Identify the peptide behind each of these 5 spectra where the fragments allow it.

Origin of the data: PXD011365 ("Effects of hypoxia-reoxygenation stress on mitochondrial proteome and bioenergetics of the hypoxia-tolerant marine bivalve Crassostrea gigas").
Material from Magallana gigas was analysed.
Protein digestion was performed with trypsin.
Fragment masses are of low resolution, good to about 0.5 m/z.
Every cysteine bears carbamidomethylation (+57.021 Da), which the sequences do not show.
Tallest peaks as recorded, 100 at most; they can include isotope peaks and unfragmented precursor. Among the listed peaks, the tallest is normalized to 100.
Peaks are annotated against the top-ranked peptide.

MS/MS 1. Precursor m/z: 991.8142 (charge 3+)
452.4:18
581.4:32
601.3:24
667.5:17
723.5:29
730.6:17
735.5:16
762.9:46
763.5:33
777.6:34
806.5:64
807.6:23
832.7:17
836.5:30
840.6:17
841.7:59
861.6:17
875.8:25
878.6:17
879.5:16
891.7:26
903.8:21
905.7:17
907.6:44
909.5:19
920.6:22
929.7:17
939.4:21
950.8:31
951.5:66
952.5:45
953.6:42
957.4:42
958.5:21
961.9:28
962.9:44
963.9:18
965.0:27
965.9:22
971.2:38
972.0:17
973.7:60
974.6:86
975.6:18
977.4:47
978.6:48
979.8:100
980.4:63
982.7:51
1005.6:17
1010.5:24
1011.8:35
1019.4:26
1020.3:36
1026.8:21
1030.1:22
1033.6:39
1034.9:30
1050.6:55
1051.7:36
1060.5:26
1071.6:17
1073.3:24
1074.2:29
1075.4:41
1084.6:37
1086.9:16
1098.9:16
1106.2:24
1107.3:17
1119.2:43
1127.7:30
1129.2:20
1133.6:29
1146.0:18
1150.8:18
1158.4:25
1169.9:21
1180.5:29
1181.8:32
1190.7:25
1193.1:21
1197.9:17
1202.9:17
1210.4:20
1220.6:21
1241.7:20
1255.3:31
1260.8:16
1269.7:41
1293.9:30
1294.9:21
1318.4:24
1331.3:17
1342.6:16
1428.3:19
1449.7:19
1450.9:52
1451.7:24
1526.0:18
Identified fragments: no assignments
Rank 1: no reliable match

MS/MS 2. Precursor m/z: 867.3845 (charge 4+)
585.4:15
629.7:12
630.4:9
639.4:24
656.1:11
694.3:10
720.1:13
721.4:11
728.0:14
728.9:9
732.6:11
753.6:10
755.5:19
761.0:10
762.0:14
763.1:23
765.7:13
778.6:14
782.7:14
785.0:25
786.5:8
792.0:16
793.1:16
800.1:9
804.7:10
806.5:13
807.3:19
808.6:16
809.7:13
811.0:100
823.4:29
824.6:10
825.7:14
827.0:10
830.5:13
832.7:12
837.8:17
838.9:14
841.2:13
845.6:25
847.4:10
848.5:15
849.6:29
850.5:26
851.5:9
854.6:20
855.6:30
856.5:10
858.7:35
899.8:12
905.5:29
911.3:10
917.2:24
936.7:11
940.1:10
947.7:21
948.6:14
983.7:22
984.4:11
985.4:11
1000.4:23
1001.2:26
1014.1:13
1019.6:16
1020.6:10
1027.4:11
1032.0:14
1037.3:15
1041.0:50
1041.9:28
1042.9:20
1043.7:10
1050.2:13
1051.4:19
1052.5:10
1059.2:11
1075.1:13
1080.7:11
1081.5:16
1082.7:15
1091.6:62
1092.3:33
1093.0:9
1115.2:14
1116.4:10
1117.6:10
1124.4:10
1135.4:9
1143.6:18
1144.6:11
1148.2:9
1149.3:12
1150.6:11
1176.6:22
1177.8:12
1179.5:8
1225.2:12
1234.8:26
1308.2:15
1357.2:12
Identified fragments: no assignments
Rank 1: unassigned

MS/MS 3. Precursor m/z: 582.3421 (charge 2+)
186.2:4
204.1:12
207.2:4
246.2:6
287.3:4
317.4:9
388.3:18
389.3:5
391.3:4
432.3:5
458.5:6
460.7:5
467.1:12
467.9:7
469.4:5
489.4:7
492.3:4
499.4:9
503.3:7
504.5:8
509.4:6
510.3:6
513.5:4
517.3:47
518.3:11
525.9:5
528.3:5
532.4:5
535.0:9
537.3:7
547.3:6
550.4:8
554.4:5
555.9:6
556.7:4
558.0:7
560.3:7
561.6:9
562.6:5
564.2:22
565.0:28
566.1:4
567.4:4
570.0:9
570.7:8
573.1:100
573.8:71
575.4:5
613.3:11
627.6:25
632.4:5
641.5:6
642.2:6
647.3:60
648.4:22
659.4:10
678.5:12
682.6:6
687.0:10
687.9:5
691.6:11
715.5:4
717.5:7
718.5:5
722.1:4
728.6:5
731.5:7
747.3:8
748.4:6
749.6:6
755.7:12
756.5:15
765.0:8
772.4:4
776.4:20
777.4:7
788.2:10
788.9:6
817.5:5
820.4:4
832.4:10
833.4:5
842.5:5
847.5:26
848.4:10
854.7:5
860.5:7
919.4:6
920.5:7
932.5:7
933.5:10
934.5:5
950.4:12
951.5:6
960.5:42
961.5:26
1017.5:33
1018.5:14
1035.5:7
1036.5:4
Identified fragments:
* 246.2 = y2
* 388.3 = y4
* 391.3 = b4
* 648.4 = b6
* 776.4 = b7
* 847.5 = b8
* 1017.5 = b10
* 499.4 = y5-NH3
* 207.2 = a2
* 492.3 = a5
* 573.1 = p-H2O++
* 389.3 = y4 iso1
* 777.4 = b7 iso1
* 848.4 = b8 iso1
* 1018.5 = b10 iso1
Rank 1: FSVGEKKAAVK
ID confidence: 40%
Alternatives: something unlisted (60%)

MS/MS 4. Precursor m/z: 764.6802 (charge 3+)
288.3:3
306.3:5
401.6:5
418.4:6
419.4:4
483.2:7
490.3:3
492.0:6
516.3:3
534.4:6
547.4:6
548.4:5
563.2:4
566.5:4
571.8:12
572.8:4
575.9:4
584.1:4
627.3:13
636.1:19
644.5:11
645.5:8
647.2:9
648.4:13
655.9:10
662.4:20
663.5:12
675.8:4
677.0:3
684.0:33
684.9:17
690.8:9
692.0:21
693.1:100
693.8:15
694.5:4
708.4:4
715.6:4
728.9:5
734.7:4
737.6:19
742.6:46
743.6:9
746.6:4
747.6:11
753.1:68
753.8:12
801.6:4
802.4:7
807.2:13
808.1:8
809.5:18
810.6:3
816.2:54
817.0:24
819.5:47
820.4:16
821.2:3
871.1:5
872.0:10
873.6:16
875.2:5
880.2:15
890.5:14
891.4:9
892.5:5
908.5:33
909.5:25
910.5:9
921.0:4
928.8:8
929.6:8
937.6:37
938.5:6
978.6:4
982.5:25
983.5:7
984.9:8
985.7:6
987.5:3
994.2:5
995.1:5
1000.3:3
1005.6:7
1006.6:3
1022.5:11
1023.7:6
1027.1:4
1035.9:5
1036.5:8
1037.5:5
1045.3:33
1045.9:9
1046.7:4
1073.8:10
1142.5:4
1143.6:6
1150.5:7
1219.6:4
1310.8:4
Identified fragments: no assignments
Rank 1: no confident match

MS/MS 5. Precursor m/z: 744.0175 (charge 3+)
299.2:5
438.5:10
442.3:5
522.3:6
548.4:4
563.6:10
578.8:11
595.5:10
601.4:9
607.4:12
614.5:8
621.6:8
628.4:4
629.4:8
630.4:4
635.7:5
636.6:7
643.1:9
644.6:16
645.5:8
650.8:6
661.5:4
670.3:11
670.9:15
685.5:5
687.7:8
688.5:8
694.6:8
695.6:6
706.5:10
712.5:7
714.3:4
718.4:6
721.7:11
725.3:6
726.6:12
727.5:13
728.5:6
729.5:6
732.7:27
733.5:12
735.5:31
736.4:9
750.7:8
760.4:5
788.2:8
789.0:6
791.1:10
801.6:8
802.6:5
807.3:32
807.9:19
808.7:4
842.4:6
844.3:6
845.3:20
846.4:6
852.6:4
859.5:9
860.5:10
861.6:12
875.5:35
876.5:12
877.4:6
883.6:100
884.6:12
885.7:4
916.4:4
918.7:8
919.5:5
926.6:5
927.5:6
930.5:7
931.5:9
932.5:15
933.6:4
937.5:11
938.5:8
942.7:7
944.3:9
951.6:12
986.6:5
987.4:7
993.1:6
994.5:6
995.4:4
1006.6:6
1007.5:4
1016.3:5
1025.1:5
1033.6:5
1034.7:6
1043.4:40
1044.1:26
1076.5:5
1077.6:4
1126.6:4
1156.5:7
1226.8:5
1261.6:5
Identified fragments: no assignments
Rank 1: unidentified